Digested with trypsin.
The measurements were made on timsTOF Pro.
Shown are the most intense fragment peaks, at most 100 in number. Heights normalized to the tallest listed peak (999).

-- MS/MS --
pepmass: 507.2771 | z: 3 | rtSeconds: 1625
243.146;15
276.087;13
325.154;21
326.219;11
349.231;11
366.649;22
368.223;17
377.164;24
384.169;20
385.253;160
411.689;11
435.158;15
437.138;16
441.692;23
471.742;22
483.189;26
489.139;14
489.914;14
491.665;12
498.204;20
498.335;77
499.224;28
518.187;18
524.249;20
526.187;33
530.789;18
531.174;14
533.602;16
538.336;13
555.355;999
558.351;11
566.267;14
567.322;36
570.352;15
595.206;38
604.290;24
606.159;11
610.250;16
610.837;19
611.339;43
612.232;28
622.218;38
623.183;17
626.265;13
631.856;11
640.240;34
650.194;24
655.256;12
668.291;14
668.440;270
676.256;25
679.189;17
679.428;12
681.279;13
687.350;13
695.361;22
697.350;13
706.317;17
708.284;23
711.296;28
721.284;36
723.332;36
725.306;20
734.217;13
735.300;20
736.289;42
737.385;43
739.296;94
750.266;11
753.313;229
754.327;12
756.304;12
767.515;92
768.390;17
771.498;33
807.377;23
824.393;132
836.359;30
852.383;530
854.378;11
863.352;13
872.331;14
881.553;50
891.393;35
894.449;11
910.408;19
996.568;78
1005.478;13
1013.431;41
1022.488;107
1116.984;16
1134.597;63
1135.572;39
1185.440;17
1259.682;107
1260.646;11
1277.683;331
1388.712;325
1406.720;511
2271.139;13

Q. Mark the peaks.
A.
y6-NH3++	326.219
y3-NH3+	368.223
b7++	377.164
y3+	385.253
y4+	498.335
b5+	524.249
y5-NH3+	538.336
y5+	555.355
y10++	567.322
y11++	610.837
y6+	668.440
y13-NH3++	695.361
b7-H2O+	735.300
b7-NH3+	736.289
b7+	753.313
y7+	767.515
b8+	852.383
y8+	881.553
y9+	996.568
b10-NH3+	1005.478
b10+	1022.488
b11+	1135.572
y12-H2O+	1259.682
y12-NH3+	1260.646
y12+	1277.683
y13-H2O+	1388.712
y13+	1406.720

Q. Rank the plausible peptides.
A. IEGSHDNVIGLPLR
Confidence in the match: confident
Close rivals: n/a

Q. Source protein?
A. Maf-like protein (PDIGIT_LOCUS12406, A0A9W4UPU0), residues 215 to 228.

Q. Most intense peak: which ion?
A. m/z 555.355 = y5+; the last 5 residues (GLPLR), charge 1+.

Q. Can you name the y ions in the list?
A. y3, y4, y5, y6, y7, y8, y9, y10, y11, y12 and y13.

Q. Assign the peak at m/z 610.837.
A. The signal at m/z 610.837 corresponds to y11++, namely the last 11 residues (SHDNVIGLPLR), charge 2+.